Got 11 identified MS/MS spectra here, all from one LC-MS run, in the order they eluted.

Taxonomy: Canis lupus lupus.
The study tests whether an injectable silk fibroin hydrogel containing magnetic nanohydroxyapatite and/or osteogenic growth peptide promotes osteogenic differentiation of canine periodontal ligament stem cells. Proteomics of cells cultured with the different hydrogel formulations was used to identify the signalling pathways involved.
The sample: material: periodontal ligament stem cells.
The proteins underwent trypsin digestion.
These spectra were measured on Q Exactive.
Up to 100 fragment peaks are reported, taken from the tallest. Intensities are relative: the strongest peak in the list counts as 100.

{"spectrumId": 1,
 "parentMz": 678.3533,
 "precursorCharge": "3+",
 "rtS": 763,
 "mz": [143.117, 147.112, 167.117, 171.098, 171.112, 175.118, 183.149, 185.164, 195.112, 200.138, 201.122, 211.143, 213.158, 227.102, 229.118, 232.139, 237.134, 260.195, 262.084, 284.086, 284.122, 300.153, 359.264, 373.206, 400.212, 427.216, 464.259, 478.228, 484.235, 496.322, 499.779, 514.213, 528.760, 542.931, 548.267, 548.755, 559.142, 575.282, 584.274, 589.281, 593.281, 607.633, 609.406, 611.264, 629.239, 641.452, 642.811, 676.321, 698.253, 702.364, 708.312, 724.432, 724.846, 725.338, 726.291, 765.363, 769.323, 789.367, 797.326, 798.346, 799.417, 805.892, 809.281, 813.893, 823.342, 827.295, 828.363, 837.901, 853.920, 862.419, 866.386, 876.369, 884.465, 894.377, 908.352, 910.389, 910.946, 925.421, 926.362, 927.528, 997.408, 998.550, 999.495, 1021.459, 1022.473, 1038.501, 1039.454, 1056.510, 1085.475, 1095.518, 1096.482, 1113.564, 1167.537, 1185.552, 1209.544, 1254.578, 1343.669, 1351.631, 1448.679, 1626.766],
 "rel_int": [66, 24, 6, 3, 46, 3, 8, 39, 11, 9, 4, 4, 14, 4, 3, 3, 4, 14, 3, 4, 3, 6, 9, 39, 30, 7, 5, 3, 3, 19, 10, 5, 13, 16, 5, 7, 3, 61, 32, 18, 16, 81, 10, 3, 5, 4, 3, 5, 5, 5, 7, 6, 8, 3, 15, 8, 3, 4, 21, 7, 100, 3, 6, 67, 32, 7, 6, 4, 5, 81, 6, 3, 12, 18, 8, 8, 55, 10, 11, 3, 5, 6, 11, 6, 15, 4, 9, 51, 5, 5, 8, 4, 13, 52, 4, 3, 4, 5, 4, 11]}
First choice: VIPPPGETEDAKPISEPEK [high, 99%]
Observed mass: 2032.038 Da
What each peak is:
147.112: y1
373.206: y3
589.281: y5
702.364: y6
799.417: y7
400.212: y7++
464.259: y8++
998.550: y9
499.779: y9++
1343.669: y12
765.363: y14++
1626.766: y15
813.893: y15++
862.419: y16++
575.282: y16+++
910.946: y17++
607.633: y17+++
213.158: b2
484.235: y4-H2O
185.164: a2
284.122: internal-PGE
427.216: internal-PISE
478.228: internal-PPPGE
514.213: internal-PGETE
611.264: internal-PPGETE
629.239: internal-PGETED

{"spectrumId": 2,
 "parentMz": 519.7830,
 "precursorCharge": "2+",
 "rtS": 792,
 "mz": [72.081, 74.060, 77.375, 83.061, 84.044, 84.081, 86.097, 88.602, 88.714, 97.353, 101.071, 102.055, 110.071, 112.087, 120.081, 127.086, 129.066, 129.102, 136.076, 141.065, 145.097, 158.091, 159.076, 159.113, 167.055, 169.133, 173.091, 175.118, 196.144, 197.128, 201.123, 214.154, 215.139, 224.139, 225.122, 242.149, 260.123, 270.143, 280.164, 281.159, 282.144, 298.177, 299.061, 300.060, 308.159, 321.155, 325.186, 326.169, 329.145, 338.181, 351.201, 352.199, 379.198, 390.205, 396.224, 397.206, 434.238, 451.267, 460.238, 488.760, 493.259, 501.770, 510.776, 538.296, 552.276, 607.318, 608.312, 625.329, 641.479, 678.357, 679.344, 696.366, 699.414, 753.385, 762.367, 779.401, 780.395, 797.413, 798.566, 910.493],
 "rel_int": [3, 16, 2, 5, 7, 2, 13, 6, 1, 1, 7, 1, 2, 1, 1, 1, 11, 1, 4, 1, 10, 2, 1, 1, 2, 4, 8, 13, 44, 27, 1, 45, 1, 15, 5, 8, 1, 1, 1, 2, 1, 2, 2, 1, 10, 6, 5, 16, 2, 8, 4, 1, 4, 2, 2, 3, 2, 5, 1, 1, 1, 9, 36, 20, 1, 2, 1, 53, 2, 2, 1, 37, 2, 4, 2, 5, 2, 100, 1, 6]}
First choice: QITASSIYR [high, 99%]
Observed mass: 1037.551 Da
What each peak is:
175.118: y1
338.181: y2
451.267: y3
538.296: y4
625.329: y5
696.366: y6
797.413: y7
910.493: y8
242.149: b2
158.091: y1-NH3
321.155: y2-NH3
434.238: y3-NH3
607.318: y5-H2O
678.357: y6-H2O
679.344: y6-NH3
779.401: y7-H2O
390.205: y7-H2O++
224.139: b2-H2O
225.122: b2-NH3
325.186: b3-H2O
326.169: b3-NH3
396.224: b4-H2O
397.206: b4-NH3
101.071: a1
214.154: a2
510.776: prec-H2O++
141.065: internal-AS-H2O
145.097: internal-TA-CO
159.076: internal-AS
173.091: internal-TA
197.128: internal-IT-H2O
201.123: internal-SI
215.139: internal-IT
260.123: internal-TAS
74.060: Imm-T
84.044: Imm-Q-NH3
86.097: Imm-L/I
112.087: Imm-R-NH3
136.076: Imm-Y

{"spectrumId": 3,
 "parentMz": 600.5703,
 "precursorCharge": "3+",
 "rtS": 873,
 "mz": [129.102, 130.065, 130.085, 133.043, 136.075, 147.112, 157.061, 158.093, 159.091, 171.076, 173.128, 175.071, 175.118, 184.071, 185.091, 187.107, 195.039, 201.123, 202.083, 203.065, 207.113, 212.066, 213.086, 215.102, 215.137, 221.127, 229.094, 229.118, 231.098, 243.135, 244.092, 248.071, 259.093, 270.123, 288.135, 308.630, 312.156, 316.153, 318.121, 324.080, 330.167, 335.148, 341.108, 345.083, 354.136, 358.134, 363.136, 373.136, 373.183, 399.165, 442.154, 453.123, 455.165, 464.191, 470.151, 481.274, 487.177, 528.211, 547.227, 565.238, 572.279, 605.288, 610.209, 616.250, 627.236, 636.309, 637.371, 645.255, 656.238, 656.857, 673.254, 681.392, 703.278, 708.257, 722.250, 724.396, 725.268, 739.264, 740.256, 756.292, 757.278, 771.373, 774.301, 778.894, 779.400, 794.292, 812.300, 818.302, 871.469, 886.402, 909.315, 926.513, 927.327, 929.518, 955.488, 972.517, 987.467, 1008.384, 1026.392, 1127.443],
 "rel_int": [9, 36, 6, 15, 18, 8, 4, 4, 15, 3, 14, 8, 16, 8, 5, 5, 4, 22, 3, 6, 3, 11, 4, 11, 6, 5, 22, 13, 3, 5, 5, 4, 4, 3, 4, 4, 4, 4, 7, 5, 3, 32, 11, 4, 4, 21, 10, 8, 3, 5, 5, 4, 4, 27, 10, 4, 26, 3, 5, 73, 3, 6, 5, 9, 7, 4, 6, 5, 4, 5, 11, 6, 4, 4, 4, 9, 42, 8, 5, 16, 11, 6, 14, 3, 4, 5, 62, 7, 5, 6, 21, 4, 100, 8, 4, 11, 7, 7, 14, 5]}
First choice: NNEEWTVDSC(cam)TEC(cam)R [high, 99%]
Observed mass: 1798.689 Da
What each peak is:
175.118: y1
335.148: y2
464.191: y3
565.238: y4
725.268: y5
363.136: y5++
812.300: y6
927.327: y7
1026.392: y8
1127.443: y9
229.094: b2
358.134: b3
487.177: b4
673.254: b5
774.301: b6
158.093: y1-NH3
318.121: y2-NH3
547.227: y4-H2O
354.136: y5-H2O++
794.292: y6-H2O
909.315: y7-H2O
455.165: y7-H2O++
1008.384: y8-H2O
212.066: b2-NH3
341.108: b3-NH3
470.151: b4-NH3
756.292: b6-H2O
757.278: b6-NH3
173.128: internal-TV-CO
175.071: internal-DS-CO
187.107: internal-VD-CO
201.123: internal-TV
203.065: internal-DS
213.086: internal-TE-H2O
215.102: internal-VD
231.098: internal-TE
244.092: internal-NE
248.071: internal-SC(cam)
259.093: internal-EE
270.123: internal-WT-H2O
288.135: internal-WT
373.136: internal-NEE
133.043: Imm-C(cam)
159.091: Imm-W

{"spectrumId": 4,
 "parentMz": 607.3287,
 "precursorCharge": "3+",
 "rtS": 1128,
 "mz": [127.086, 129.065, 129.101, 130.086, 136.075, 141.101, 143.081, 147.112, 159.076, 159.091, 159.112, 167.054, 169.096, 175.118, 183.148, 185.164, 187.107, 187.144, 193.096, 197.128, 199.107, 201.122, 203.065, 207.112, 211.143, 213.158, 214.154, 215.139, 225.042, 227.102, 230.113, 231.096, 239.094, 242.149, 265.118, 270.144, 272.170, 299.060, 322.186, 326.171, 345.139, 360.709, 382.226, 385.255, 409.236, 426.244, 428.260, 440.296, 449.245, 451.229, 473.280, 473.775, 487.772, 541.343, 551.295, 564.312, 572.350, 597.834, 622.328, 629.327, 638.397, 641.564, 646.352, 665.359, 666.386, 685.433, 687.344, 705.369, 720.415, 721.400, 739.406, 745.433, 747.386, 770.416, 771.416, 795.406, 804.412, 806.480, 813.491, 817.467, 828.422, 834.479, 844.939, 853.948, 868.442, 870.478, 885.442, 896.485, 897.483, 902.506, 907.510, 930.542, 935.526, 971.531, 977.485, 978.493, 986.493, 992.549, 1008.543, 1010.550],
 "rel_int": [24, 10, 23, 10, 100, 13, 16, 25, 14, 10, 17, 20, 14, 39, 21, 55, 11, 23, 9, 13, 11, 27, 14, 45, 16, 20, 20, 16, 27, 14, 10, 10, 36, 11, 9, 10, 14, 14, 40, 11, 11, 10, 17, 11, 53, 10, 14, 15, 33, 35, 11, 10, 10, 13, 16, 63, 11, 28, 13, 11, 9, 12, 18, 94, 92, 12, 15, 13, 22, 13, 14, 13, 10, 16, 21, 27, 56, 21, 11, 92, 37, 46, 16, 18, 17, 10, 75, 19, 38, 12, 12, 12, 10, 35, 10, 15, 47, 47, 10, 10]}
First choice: LVARPEPATGYTLEFR [high, 99%]
Observed mass: 1818.964 Da
What each peak is:
175.118: y1
322.186: y2
451.229: y3
564.312: y4
665.359: y5
828.422: y6
885.442: y7
986.493: y8
804.412: y14++
853.948: y15++
213.158: b2
440.296: b4
666.386: b6
382.226: b7++
834.479: b8
935.526: b9
992.549: b10
795.406: y14-H2O++
844.939: y15-H2O++
745.433: b7-H2O
487.772: b10-H2O++
185.164: a2
638.397: a6
806.480: a8
141.101: internal-PA-CO
159.076: internal-TG
169.096: internal-PA
187.144: internal-TL-CO
197.128: internal-TL-H2O
199.107: internal-PE-CO
215.139: internal-TL
227.102: internal-PE
230.113: internal-ATG
265.118: internal-YT
270.144: internal-PAT
136.075: Imm-Y

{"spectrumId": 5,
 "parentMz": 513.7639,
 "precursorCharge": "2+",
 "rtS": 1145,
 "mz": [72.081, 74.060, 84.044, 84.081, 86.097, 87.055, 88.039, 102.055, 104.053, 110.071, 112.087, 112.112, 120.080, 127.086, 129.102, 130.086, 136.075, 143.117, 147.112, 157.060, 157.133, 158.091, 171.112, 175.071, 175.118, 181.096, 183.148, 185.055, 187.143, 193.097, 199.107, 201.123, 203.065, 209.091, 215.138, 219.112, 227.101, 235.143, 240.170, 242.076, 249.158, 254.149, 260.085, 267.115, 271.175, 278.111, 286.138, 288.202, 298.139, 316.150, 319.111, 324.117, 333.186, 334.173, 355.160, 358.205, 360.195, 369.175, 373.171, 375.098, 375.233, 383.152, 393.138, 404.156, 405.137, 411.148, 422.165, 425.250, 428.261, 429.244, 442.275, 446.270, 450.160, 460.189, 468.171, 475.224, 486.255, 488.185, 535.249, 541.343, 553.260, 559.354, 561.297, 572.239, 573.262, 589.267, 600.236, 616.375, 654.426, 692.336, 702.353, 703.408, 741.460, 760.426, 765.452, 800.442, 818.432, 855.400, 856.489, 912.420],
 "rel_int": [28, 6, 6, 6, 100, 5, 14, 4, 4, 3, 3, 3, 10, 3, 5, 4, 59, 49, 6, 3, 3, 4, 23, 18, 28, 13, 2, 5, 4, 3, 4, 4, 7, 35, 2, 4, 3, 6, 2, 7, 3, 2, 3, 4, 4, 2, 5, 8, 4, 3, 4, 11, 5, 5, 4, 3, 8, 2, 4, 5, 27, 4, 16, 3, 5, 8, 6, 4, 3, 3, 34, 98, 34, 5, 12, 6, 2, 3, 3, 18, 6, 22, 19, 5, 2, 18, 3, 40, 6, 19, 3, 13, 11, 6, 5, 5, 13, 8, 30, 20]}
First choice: (pyro)-QPDSGIASIR [high, 99%]
Species: Canis lupus
Observed mass: 1025.513 Da
What each peak is:
175.118: y1
288.202: y2
375.233: y3
446.270: y4
559.354: y5
616.375: y6
703.408: y7
818.432: y8
209.091: b2
324.117: b3
411.148: b4
468.171: b5
158.091: y1-NH3
271.175: y2-NH3
358.205: y3-NH3
428.261: y4-H2O
429.244: y4-NH3
541.343: y5-H2O
393.138: b4-H2O
450.160: b5-H2O
84.044: a1
181.096: a2
383.152: a4
175.071: internal-DS-CO
185.055: internal-DS-H2O
201.123: internal-SI
203.065: internal-DS
242.076: internal-DSG-H2O
260.085: internal-DSG
86.097: Imm-L/I
88.039: Imm-D
112.087: Imm-R-NH3
Probable co-eluting peptide: AVDSLVPIGR (2+), giving b2 171.112, b3 286.138, b4 373.171, y4 442.275, b5 486.255, y6 654.426, y7 741.460, y8 856.489

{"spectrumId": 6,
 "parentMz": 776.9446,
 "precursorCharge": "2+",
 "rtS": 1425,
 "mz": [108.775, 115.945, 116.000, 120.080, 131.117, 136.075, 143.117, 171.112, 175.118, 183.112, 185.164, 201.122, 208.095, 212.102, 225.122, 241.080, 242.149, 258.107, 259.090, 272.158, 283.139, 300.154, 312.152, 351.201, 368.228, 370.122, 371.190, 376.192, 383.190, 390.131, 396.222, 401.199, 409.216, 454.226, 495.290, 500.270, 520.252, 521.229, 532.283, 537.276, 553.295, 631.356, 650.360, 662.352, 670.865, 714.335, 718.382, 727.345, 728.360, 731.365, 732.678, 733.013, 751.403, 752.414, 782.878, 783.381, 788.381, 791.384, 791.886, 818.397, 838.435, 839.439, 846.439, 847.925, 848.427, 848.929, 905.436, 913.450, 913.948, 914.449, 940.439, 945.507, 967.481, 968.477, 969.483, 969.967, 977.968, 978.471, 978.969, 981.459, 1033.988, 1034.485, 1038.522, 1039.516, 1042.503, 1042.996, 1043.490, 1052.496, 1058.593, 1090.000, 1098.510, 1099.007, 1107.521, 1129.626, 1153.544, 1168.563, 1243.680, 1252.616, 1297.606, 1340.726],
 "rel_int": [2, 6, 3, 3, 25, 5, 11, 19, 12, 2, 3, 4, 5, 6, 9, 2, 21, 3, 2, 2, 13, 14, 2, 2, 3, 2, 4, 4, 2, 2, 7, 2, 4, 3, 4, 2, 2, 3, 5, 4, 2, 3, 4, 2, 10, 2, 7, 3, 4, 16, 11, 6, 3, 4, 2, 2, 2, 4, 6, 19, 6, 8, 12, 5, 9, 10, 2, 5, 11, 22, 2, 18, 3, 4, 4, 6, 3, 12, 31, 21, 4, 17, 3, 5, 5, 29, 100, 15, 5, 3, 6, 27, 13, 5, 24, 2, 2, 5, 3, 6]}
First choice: VLPNAIVQSVGVSGGR [fairly high, 90%]
Species: Canis lupus
Observed mass: 1551.875 Da
What each peak is:
175.118: y1
376.192: y4
532.283: y6
718.382: y8
846.439: y9
945.507: y10
1058.593: y11
1129.626: y12
1243.680: y13
1340.726: y14
670.865: y14++
495.290: b5
662.352: y14-NH3++
185.164: a2
Probable co-eluting peptide: LQEEMLQREEAESTLQSFR (3+), giving b2 242.149, b3 371.190, y3 409.216, y4 537.276, y5 650.360, y6 751.403, y7 838.435, y8 967.481, y9 1038.522

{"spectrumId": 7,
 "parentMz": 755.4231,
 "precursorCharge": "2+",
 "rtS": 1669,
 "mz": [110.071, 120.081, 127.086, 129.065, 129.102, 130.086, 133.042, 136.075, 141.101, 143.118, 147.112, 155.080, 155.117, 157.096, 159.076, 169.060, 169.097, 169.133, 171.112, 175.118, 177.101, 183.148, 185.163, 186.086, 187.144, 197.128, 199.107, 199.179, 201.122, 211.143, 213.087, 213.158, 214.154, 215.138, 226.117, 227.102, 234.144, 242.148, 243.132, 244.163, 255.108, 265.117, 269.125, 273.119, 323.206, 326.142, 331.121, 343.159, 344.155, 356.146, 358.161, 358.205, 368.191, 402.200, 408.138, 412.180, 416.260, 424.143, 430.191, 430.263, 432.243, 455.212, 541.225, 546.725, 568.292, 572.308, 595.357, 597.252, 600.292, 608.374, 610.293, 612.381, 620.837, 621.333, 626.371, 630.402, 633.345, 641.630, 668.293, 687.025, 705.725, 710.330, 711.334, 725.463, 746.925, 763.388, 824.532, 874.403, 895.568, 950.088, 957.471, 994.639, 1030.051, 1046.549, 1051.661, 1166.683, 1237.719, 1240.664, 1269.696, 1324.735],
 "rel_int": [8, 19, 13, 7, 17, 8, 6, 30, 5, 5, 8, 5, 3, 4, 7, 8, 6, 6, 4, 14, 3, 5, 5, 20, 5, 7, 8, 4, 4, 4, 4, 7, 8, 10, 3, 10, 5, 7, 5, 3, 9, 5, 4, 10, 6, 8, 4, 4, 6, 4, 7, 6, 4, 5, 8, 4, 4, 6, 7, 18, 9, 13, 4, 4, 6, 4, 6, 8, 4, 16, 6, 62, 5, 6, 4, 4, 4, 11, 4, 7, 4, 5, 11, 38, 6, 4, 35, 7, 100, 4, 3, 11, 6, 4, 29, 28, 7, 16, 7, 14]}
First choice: GQSADGVAVIPVLQR [high, 99%]
Species: Canis lupus
Observed mass: 1508.832 Da
What each peak is:
175.118: y1
416.260: y3
612.381: y5
725.463: y6
824.532: y7
895.568: y8
994.639: y9
1051.661: y10
1166.683: y11
1237.719: y12
186.086: b2
273.119: b3
344.155: b4
595.357: y5-NH3
169.060: b2-NH3
255.108: b3-H2O
326.142: b4-H2O
668.293: b8-H2O
129.102: internal-GV-CO
143.118: internal-VA-CO
157.096: internal-GV
159.076: internal-SA
169.133: internal-PV-CO
171.112: internal-VA
183.148: internal-IP-CO
185.163: internal-VI-CO
197.128: internal-PV
211.143: internal-IP
213.158: internal-VI
214.154: internal-LQ-CO
242.148: internal-LQ
331.121: internal-SADG
343.159: internal-ADGV

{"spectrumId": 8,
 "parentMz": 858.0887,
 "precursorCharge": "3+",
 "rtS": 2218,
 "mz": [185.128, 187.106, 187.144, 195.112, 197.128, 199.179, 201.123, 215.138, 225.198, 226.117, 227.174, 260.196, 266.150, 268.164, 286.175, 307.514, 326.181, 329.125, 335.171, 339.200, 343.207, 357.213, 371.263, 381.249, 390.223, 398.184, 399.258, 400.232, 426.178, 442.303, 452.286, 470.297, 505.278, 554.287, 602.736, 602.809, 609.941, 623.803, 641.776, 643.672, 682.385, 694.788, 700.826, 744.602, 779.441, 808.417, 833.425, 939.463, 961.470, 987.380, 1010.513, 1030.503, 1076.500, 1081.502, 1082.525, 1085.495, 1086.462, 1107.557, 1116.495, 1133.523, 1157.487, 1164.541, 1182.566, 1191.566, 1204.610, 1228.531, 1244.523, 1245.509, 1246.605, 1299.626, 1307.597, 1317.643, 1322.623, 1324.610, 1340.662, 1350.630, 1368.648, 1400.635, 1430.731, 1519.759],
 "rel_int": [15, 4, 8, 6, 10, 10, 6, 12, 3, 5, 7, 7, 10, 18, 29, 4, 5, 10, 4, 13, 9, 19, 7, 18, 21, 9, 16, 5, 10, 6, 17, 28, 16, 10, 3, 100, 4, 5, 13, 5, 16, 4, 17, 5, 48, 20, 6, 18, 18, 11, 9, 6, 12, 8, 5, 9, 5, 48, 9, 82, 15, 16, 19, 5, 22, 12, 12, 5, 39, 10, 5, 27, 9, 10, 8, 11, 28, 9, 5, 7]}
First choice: LIDALESHSDTWPPAC(cam)PPLEPAR [fairly high, 90%]
Species: Canis lupus
Observed mass: 2571.244 Da
What each peak is:
343.207: y3
682.385: y6
779.441: y7
390.223: y7++
939.463: y8
1010.513: y9
1107.557: y10
554.287: y10++
1204.610: y11
602.809: y11++
227.174: b2
1081.502: b10
1182.566: b11
1368.648: b12
326.181: y3-NH3
1164.541: b11-H2O
1350.630: b12-H2O
199.179: a2
266.150: internal-PPA
329.125: internal-PAC(cam)
426.178: internal-PPAC(cam)

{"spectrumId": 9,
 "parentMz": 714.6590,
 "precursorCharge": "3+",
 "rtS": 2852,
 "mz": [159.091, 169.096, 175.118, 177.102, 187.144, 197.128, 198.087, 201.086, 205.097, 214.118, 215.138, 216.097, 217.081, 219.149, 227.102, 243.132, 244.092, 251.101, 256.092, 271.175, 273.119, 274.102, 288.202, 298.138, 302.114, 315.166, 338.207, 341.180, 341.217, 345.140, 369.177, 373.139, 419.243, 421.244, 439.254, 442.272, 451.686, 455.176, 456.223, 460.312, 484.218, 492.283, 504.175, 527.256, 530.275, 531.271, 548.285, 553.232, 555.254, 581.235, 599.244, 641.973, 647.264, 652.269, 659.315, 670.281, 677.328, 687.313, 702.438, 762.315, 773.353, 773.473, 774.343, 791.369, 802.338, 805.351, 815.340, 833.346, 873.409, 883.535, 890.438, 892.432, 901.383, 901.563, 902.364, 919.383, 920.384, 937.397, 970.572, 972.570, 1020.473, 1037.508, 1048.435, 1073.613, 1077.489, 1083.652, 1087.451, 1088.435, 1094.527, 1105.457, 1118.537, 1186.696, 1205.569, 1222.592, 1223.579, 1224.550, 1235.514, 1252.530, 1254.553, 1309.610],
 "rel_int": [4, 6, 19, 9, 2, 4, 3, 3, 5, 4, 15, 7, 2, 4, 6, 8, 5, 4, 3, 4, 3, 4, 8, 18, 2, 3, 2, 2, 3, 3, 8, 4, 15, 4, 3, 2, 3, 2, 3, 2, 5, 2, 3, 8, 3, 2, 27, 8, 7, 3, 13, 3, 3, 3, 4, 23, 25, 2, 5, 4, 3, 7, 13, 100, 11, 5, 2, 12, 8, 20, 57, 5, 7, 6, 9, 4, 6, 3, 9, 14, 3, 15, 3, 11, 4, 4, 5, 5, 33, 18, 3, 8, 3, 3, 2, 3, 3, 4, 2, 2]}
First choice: APEAWDYSQGFVNEEMIR [high, 99%]
Species: Canis lupus
Observed mass: 2140.955 Da
What each peak is:
175.118: y1
288.202: y2
419.243: y3
548.285: y4
677.328: y5
791.369: y6
890.438: y7
1037.508: y8
1094.527: y9
1222.592: y10
1309.610: y11
169.096: b2
298.138: b3
369.177: b4
555.254: b5
670.281: b6
833.346: b7
920.384: b8
1048.435: b9
1105.457: b10
1252.530: b11
271.175: y2-NH3
530.275: y4-H2O
659.315: y5-H2O
773.353: y6-H2O
774.343: y6-NH3
873.409: y7-NH3
1020.473: y8-NH3
1205.569: y10-NH3
652.269: b6-H2O
815.340: b7-H2O
902.364: b8-H2O
1087.451: b10-H2O
1088.435: b10-NH3
341.180: a4
527.256: a5
805.351: a7
177.102: internal-GF-CO
198.087: internal-SQ-H2O
201.086: internal-EA
205.097: internal-GF
214.118: internal-VN
216.097: internal-SQ
227.102: internal-PE
244.092: internal-NE
251.101: internal-YS
273.119: internal-SQG
302.114: internal-WD
484.218: internal-PEAW
504.175: internal-NEEM
599.244: internal-PEAWD
159.091: Imm-W

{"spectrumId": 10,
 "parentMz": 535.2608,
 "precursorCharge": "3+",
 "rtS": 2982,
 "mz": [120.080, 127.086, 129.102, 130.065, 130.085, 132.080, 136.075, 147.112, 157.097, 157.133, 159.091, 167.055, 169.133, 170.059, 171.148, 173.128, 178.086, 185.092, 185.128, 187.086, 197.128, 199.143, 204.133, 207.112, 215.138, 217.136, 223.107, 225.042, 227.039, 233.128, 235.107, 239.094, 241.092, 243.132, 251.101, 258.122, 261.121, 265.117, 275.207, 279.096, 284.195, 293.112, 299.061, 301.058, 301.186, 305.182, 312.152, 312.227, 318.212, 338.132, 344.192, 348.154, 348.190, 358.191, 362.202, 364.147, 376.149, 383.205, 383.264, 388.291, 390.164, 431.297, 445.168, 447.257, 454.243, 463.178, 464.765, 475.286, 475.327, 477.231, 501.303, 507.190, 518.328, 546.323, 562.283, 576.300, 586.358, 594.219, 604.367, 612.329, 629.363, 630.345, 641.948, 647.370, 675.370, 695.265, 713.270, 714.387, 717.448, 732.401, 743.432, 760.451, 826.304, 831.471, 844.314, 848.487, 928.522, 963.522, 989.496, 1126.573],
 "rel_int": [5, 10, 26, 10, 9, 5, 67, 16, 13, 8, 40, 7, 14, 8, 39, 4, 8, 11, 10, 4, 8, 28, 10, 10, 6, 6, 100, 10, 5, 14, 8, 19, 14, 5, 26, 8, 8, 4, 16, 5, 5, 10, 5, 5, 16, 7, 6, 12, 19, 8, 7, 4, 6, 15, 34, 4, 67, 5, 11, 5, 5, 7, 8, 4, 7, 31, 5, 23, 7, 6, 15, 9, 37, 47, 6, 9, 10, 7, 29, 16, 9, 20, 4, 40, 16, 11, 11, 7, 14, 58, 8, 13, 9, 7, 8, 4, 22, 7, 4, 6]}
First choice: YSSM(ox)IDYNPLEKK [fairly high, 90%]
Species: Canis lupus
Observed mass: 1602.761 Da
What each peak is:
147.112: y1
275.207: y2
251.101: b2
338.132: b3
713.270: b6
129.102: y1-H2O
130.085: y1-NH3
989.496: y8-NH3
695.265: b6-H2O
223.107: a2
136.075: Imm-Y

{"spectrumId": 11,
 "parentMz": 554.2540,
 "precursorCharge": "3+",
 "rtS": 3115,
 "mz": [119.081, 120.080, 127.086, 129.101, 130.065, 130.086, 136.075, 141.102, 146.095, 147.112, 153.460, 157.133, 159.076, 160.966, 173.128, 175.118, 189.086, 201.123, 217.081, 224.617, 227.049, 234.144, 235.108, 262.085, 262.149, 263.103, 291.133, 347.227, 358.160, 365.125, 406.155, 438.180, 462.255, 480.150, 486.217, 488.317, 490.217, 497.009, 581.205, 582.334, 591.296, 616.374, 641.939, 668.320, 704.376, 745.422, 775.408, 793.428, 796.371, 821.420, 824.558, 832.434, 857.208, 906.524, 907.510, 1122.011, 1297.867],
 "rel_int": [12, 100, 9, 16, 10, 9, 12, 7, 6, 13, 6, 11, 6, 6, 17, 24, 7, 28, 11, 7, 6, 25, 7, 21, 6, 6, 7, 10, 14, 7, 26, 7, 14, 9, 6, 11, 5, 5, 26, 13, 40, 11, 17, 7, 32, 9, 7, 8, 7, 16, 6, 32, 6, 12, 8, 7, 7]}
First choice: TC(cam)GFDFTGAIEDISK [high, 99%]
Species: Canis lupus
Observed mass: 1659.740 Da
What each peak is:
147.112: y1
234.144: y2
347.227: y3
462.255: y4
591.296: y5
704.376: y6
775.408: y7
832.434: y8
262.085: b2
581.205: b5
129.101: y1-H2O
130.086: y1-NH3
159.076: internal-TG
173.128: internal-IS-CO
201.123: internal-IS
235.108: internal-FD-CO
263.103: internal-FD
358.160: internal-IED
365.125: internal-C(cam)GF
480.150: internal-C(cam)GFD
120.080: Imm-F